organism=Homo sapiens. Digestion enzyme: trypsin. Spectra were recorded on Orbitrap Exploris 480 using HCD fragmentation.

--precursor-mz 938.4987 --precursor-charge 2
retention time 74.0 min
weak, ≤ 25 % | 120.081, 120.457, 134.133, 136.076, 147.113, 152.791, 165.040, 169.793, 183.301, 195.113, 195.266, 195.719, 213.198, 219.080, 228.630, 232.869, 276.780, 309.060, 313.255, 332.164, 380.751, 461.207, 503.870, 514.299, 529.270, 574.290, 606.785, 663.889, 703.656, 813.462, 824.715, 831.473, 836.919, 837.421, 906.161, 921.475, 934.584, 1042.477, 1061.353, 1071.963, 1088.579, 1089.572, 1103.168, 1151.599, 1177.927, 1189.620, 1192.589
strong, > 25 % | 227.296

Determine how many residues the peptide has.
16 residues in total.

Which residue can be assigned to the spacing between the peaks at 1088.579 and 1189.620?
The spacing of 101.041 matches threonine (T), whose residue mass is 101.048.

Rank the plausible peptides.
#1 M(+15.99)ALELLTQEFGIPIER | near certain

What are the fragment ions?
imm. F at 120.081, b2 at 219.080, b3 at 332.164, b4 at 461.207, y4 at 514.299, b5 at 574.290, y7-H2O at 813.462, y7 at 831.473, y9 at 1088.579, y10 at 1189.620, b10 at 1192.589

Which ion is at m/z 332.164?
The peak at m/z 332.164 comes from b3, that is, the first 3 residues (MAL), charge 1+.

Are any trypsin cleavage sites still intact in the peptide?
Zero.

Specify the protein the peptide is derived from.
Alanine--tRNA ligase, cytoplasmic (AARS1, P49588), residues 117 to 132.

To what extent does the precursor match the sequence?
Referenced to the computed m/z of 938.4979, the error is +0.9 ppm.